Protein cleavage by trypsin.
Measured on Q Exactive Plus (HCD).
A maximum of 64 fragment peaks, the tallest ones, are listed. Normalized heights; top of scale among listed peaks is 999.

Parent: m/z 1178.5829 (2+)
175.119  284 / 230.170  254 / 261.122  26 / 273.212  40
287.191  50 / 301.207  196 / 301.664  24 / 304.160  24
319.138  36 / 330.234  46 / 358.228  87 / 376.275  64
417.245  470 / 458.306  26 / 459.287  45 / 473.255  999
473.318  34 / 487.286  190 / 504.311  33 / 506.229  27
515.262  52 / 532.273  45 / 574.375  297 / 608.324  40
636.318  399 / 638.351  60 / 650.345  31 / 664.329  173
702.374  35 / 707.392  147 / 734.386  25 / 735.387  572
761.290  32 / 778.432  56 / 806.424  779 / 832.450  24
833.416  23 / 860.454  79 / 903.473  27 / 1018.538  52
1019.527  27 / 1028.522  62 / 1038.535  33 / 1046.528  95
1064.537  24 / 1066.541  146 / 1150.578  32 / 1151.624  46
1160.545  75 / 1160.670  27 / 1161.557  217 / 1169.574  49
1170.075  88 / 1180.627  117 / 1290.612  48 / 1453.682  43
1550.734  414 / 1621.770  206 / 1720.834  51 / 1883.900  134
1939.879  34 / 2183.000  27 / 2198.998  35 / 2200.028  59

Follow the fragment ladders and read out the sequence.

The precursor has m/z 1178.5829 and charge 2+, which gives a neutral mass of 2355.151 Da.

The y series goes from the C-terminus, and its starting value is water plus a proton (19.018):
y1 175.119: +156.101 = R
y2 304.160: +129.041 = E
y3 417.245: +113.085 = L/I
y4 532.273: +115.028 = D
y6 702.374: +170.101 = perhaps A + V, or G + L/I (order unknown)
y7 833.416: +131.042 = M
y? 1290.612: +457.196 = an unresolved gap
y? 1453.682: +163.070 = Y
y? 1550.734: +97.052 = P
y? 1621.770: +71.036 = A
y? 1720.834: +99.064 = V
y? 1883.900: +163.066 = Y
Last y ion to whole peptide (MH+): 472.26 = perhaps D + Q, or E + N, or G + W, after taking off the terminal +229.16 (order unknown)

b ladder as read from the N-terminus, with a proton (1.007) as the base:
b1 287.191: +286.184 = G with the terminal +229.16
b2 358.228: +71.037 = A
b3 473.255: +115.027 = D
b4 636.318: +163.063 = Y
b5 735.387: +99.069 = V
b6 806.424: +71.037 = A
b7 903.473: +97.049 = P
b8 1066.541: +163.068 = Y

Result: [+229.1629]-GADYVAPY<457.196>M<170.101>DLER, incomplete where a mass is shown. Read L as L or I.

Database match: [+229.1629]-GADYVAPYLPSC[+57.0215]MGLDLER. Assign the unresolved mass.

LPSC[+57.0215] accounts for the 457.196 gap (calc. 457.200).
GL accounts for the 170.101 gap (calc. 170.106).
Calculated mass 2355.144 Da; observed 2355.151 Da.

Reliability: 0.99
Ion assignments: b3 = 473.255, b6 = 806.424, b5 = 735.387, y3 = 417.245, y13 = 1550.734, b4 = 636.318, y1 = 175.119, intact tag = 230.170, y14 = 1621.770, a5 = 707.392, b8 = 1066.541, y16 = 1883.900, precursor-H2O++ 13C = 1170.075, b2 = 358.228, a6 = 778.432, y15 = 1720.834, b1 = 287.191, precursor-H2O++ = 1169.574, y11 = 1290.612, a2 = 330.234, y4 = 532.273, y12 = 1453.682, a4 = 608.324, y6 = 702.374, b7 = 903.473, internal PY = 261.122, y2 = 304.160, y7 = 833.416